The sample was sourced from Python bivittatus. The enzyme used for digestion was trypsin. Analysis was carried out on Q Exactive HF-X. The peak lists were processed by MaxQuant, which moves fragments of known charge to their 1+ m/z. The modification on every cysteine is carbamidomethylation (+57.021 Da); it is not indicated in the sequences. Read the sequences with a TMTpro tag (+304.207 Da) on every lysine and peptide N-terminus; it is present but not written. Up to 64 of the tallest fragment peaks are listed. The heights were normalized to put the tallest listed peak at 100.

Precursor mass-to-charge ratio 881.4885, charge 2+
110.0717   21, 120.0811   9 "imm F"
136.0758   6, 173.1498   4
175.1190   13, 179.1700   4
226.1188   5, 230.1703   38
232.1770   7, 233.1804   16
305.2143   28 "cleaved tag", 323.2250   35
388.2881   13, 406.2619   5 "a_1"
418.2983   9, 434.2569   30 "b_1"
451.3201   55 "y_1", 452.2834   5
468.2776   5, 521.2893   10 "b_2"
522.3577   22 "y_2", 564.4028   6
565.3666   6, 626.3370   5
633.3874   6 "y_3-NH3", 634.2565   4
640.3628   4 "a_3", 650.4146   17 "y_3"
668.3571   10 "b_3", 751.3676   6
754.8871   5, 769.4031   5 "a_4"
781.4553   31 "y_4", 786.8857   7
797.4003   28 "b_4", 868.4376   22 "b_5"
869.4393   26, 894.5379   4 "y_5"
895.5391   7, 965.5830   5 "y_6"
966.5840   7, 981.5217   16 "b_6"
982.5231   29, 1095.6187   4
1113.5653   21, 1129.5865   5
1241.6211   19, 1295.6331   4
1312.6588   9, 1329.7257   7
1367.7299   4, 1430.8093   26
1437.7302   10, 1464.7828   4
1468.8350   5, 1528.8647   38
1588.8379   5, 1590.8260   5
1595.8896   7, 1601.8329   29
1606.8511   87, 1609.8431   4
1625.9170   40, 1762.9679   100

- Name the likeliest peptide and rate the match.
  ESFEAIMQAK, probability 99%

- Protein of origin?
  SURP and G-patch domain-containing protein 2 isoform X1 (SUGP2, A0A9F2QYI2), residues 9 to 18.

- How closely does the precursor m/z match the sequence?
  The m/z should be 881.4887 in theory, so the error is -0.2 ppm.